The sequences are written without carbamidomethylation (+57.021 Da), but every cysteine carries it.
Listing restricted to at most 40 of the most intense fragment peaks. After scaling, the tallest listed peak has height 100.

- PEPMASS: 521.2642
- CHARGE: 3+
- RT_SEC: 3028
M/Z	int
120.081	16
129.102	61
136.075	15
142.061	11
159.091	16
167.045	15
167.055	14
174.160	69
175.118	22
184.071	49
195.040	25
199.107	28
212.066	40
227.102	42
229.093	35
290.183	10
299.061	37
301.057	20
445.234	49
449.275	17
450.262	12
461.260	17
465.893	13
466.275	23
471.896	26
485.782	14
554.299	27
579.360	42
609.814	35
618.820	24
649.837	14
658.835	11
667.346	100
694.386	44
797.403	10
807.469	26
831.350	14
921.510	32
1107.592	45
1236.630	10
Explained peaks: 175.118: y_1 +R, 466.275: y_3 +YK, 579.360: y_4 +L, 290.183: y_4^2+, 694.386: y_5 +D, 807.469: y_6 +L, 921.510: y_7 +N, 461.260: y_7^2+, 1107.592: y_8 +W, 554.299: y_8^2+, 1236.630: y_9 +E, 618.820: y_9^2+, 667.346: y_10^2+ +P, 445.234: y_10^3+, 229.093: b_2 +NN, 609.814: y_9-H2O^2+, 658.835: y_10-NH3^2+, 212.066: b_2-NH3, 199.107: internal-PE-CO, 227.102: internal-PE, 136.075: immonium Y, 159.091: immonium W
Proposed sequence: NNPEWNLDLYKR (very strong, 99%)
Error: +1.5 ppm
Matched intensity: 61%
Cleavages seen: 9 of 11
Protein match: pH-responsive protein 1 (PHR1, P43076)
Precursor neutral mass: 1560.771 Da

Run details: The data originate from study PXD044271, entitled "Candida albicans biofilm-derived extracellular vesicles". The sample was sourced from Candida albicans. Enzyme: trypsin. Note that the instrument was Q Exactive HF.